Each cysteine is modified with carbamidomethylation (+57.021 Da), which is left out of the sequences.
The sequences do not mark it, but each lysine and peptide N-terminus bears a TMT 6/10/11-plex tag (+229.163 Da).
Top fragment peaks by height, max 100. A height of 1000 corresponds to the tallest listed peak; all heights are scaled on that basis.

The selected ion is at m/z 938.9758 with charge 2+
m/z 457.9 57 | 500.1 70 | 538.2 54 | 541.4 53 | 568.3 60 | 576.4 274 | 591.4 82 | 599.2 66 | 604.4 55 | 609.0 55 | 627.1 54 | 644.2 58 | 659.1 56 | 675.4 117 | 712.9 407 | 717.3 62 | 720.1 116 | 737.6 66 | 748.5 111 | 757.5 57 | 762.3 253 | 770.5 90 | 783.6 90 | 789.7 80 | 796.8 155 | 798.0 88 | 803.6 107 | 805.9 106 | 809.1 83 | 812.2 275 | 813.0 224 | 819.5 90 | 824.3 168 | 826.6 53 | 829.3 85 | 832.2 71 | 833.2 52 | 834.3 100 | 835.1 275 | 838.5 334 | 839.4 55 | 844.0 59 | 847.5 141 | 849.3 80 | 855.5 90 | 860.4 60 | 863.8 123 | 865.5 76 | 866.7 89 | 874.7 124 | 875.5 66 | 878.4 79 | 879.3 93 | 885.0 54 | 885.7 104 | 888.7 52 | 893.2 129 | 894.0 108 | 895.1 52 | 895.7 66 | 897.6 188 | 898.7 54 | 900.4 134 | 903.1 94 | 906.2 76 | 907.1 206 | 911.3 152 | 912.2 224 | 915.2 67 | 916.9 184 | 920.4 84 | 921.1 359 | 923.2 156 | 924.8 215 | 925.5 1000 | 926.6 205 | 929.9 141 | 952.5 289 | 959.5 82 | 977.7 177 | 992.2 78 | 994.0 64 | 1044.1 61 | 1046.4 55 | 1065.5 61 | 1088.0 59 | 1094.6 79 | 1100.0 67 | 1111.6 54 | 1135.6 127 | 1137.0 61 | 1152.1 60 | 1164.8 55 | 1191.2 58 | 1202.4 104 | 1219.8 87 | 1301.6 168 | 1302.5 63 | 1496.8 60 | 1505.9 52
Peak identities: 568.3 [y5] | 576.4 [b4] | 675.4 [b5] | 712.9 [b12²⁺] | 812.2 [b6] | 855.5 [y8] | 925.5 [b7] | 926.6 [b7 isotope] | 929.9 [precursor-H2O²⁺] | 952.5 [y9] | 1065.5 [y10] | 1135.6 [b9] | 1202.4 [y11] | 1301.6 [y12] | 1302.5 [y12 isotope]
Best match: SSGDVHLPISSDVSTF
Estimated confidence: 99%
Modified residues: only the fixed ones | Chemical formula: C79[13C]4H130N19[15N]O29 | Monoisotopic mass: 1875.9417 Da | Matched intensity: 28% | Backbone bonds with an ion: 8 of 15 | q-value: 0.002

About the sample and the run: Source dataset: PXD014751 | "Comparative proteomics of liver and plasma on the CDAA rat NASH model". Material from Rattus norvegicus was analysed. Recorded for this sample: strain: Han Wistar (RjHan:WI); time: 12 weeks on diet; diet: CDAA and CSAA animals mixed in one TMT plex. The digesting enzyme was trypsin. Peptides were fragmented with CID and the spectra were recorded on Orbitrap Fusion Lumos. The fragment scans are low resolution (about ±0.5 m/z).